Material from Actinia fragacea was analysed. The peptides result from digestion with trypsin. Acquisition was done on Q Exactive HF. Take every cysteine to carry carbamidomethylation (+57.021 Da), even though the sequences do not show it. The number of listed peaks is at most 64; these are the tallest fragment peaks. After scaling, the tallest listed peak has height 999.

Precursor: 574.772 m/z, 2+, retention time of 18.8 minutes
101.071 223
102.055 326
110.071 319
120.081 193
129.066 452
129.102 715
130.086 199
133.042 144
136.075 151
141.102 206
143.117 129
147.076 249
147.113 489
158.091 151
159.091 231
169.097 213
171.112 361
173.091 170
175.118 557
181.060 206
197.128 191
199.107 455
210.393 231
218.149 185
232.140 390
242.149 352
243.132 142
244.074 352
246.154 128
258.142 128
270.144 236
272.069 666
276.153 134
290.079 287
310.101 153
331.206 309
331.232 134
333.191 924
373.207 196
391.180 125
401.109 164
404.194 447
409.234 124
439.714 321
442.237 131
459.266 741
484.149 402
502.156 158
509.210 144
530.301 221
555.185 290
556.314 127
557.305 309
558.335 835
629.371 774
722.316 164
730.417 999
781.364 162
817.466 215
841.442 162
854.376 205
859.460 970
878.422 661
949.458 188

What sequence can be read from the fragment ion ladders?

The precursor ion at m/z 574.772 carries charge 2+, so its neutral mass is 1147.529 Da.

Start at 19.018 (water plus a proton) and follow the y series from the C-terminus:
y1 175.118: +156.100 = R
y2 232.140: +57.022 = G
y3 331.206: +99.066 = V
y4 459.266: +128.060 = Q
y5 558.335: +99.069 = V
y6 629.371: +71.036 = A
y7 730.417: +101.046 = T
y8 859.460: +129.043 = E
Last y ion to whole peptide (MH+): 289.08 = a gap (could be C(+57.02) + E, in either order)

That gives {289.08}ETAVQVGR; these steps do not settle the rest.

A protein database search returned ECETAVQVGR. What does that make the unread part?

289.08 Da is EC(cam), whose residues add up to 289.073.
Calculated mass 1147.529 Da; observed 1147.529 Da.

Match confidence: 0.99
Peak identities: 101.071 = immonium Q, 102.055 = a1+, 133.042 = immonium C(cam), 158.091 = y1-NH3+, 175.118 = y1+, 232.140 = y2+, 272.069 = b2-H2O+, 290.079 = b2+, 331.206 = y3+, 401.109 = b3-H2O+, 442.237 = y4-NH3+, 459.266 = y4+, 502.156 = b4-H2O+, 558.335 = y5+, 629.371 = y6+, 730.417 = y7+, 841.442 = y8-H2O+, 859.460 = y8+